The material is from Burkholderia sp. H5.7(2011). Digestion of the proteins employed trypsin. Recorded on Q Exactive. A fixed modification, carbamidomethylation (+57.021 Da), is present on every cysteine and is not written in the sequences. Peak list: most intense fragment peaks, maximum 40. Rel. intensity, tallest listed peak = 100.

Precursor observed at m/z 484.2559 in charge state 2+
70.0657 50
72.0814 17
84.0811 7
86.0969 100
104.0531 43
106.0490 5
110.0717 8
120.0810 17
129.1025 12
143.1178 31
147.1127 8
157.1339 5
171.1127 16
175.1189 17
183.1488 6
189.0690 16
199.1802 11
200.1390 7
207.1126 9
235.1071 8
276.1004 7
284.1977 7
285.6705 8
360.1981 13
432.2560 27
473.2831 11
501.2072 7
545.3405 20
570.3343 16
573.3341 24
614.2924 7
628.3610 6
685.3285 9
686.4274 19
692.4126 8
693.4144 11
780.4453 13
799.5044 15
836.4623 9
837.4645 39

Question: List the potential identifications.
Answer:
#1 MGSFLSVAR, 99%

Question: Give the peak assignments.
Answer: 72.0814: imm(V), 86.0969: imm(L/I), 104.0531: imm(M), 120.0810: imm(F), 143.1178: int. VA-CO, 171.1127: int. VA, 175.1189: y(1), 189.0690: b(2), 207.1126: int. SF-CO, 235.1071: int. SF, 276.1004: b(3), 432.2560: y(4), 545.3405: y(5), 692.4126: y(6), 836.4623: y(8)

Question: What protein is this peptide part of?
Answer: Probable cytosol aminopeptidase (pepA, A0ABN5CRH2, Burkholderia cepacia), residues 238 to 246; it is shared, with other genes numbering 1.

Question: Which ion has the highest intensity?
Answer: m/z 86.0969: imm(L/I), the immonium ion of leucine or isoleucine.

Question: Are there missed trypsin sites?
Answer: Missed cleavages: none.

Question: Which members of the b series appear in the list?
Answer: b2 and b3.